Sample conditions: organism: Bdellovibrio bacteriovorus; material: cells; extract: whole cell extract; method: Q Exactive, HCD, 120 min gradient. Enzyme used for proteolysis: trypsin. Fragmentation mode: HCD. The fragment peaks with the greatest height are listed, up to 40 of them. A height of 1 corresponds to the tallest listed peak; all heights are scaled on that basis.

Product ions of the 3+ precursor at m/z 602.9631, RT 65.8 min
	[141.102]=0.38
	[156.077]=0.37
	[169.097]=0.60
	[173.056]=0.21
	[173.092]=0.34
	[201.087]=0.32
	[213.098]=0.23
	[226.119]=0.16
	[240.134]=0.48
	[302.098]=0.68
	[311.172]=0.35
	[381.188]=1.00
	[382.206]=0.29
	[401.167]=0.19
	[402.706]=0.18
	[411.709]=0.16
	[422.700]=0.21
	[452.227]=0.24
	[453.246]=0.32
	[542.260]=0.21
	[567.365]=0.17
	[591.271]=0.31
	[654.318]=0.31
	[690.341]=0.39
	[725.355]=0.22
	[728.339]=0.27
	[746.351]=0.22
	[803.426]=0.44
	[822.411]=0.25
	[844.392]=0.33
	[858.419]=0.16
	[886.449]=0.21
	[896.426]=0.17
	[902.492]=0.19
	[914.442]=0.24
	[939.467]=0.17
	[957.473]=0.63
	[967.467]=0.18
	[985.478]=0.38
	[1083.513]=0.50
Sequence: unassigned
Observed mass: 1805.867 Da